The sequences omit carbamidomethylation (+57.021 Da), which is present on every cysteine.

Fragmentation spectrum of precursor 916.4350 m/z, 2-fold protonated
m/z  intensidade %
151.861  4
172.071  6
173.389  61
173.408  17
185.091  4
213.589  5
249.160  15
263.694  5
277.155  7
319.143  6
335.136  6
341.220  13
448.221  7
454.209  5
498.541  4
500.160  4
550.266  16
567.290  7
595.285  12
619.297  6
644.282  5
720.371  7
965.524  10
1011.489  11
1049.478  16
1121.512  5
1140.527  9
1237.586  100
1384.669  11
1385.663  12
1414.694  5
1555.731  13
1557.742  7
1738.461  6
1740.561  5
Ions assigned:
ion	m/z
y6	720.37
y8 +YQ	1011.49
y9 +E	1140.53
y10 +P	1237.59
y10^2	619.30
y11 +F	1384.67
y13 +GN	1555.73
b2 +LY	277.16
b4 +GN	448.22
b5 +F	595.29
a2	249.16
a5	567.29
internal-GN	172.07
internal-GNF	319.14
internal-YGN	335.14
y11 M+1	1385.66
Peptide matches:
1. LYGNFPEYQRYPDLG (confidence 90%)
Bonds covered: 6 of 14; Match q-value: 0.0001; From protein: 4-(Hydroxymethyl)benzenesulfonate dehydrogenase TsaD1 (tsaD1, A0A0D8FVS9); Residues: 498-512; Stretches of unproven order: L1-Y2, G3-N4, Y8-Q9, R10-G15

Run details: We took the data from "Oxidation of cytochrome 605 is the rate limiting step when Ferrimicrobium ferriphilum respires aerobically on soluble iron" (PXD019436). Derived from Ferrimicrobium acidiphilum DSM 19497. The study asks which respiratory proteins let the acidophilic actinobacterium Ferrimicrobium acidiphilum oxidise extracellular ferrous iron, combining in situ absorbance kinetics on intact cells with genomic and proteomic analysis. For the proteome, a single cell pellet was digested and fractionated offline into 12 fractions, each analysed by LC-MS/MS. Recorded for this sample: run type: fraction series; strain: DSM 19497; material: cells; fraction: basic reverse phase fraction 11. Digestion of the proteins employed trypsin. Instrument: Orbitrap Fusion; fragmentation: HCD.